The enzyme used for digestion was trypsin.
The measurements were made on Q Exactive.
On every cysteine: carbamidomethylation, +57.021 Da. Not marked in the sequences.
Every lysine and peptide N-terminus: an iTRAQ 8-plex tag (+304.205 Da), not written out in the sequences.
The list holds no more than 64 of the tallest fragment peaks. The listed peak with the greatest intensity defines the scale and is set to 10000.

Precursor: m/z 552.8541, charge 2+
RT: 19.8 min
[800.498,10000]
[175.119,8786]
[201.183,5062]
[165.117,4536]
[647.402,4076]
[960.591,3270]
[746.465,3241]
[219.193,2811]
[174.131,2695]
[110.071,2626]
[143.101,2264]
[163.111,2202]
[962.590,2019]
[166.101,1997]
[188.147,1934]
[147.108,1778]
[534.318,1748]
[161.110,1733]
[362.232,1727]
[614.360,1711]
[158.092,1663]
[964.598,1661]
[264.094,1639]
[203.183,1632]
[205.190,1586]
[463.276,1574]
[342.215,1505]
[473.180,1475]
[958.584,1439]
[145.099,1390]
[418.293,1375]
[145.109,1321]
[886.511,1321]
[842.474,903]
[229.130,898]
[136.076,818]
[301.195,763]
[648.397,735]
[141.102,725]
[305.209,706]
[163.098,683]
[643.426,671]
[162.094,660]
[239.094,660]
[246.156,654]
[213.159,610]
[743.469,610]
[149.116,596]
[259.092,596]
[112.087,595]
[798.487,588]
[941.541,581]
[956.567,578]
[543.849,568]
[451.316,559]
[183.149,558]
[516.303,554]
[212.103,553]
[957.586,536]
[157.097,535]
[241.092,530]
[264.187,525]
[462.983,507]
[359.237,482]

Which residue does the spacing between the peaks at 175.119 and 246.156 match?
A difference of 71.037 is observed; it matches alanine (A), residue mass 71.037.

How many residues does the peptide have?
Residues: 8.

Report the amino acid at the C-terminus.
R (arginine).

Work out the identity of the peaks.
[(175.119, "y1 +R"), (246.156, "y2 +A"), (359.237, "y3 +L"), (743.469, "y7"), (362.232, "b1 +G"), (463.276, "b2 +T"), (534.318, "b3 +A"), (647.402, "b4 +L"), (746.465, "b5 +V"), (158.092, "y1-NH3"), (229.130, "y2-NH3"), (342.215, "y3-NH3"), (516.303, "b3-H2O"), (543.849, "precursor-H2O(2+)"), (112.087, "imm R-NH3"), (305.209, "tag ion")]

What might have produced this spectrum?
1) GTALVLAR, probability 99%